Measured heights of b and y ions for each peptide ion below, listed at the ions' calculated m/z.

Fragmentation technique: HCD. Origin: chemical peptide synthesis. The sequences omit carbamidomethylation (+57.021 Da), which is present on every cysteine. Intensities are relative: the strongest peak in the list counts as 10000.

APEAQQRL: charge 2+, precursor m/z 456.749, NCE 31
132.102  200 (y(1))
169.097  1600 (b(2))
288.203  400 (y(2))
298.140  1300 (b(3))
416.262  1500 (y(3))
421.230  9702 (y(7) 2+)
544.320  2300 (y(4))
615.357  8999 (y(5))
744.400  10000 (y(6))
841.453  1700 (y(7))

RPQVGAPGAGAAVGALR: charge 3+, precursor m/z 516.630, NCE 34
175.119  2000 (y(1))
254.161  200 (b(2))
258.169  300 (y(5) 2+)
269.658  200 (b(5) 2+)
288.203  300 (y(2))
305.177  800 (b(6) 2+)
353.703  400 (b(7) 2+)
359.240  800 (y(3))
382.220  2000 (b(3))
416.262  10000 (y(4))
417.733  2100 (b(9) 2+)
446.243  4700 (b(10) 2+)
470.272  1801 (y(11) 2+)
481.288  300 (b(4))
481.762  1500 (b(11) 2+)
515.330  6602 (y(5))
517.281  1400 (b(12) 2+)
538.310  900 (b(5))
586.367  7002 (y(6))
609.347  8101 (b(6))
657.404  1600 (y(7))
687.386  100 (b(16) 2+)
706.399  200 (b(7))
714.426  4500 (y(8))
763.421  5098 (b(8))
785.463  1000 (y(9))
834.458  1200 (b(9))
842.484  2000 (y(10))
891.480  4800 (b(10))
939.537  400 (y(11))
962.517  1200 (b(11))
1033.554  1200 (b(12))

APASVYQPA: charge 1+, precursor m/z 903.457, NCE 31
169.097  5615 (b(2))
187.108  10000 (y(2))
240.134  4795 (b(3))
327.166  6304 (b(4))
426.235  9590 (b(5))
589.298  4521 (b(6))
717.357  8770 (b(7))